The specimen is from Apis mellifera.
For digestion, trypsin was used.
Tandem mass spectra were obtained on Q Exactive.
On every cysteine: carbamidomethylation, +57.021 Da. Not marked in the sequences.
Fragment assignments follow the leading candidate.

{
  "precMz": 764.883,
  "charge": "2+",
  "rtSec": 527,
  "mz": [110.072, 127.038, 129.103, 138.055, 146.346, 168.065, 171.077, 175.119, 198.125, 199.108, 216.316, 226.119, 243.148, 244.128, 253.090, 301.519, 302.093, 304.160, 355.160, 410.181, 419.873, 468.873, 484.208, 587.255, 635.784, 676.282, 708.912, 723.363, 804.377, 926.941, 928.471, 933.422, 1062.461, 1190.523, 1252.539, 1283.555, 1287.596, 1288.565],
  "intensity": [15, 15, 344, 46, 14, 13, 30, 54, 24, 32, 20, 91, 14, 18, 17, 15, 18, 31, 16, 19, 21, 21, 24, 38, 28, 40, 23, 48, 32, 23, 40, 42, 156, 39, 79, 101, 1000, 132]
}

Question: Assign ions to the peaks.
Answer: 1287.596 y(10) | 1062.461 y(8) | 226.119 internal PQ | 175.119 y(1) | 933.422 y(7) | 676.282 y(5) | 1190.523 y(9) | 587.255 y(9)-NH3++ | 804.377 y(6) | 304.160 y(2) | 635.784 y(10)-NH3++ | 198.125 internal PQ-CO | 355.160 internal PQE

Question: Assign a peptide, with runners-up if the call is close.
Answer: LKPQEEKNEEER (firm)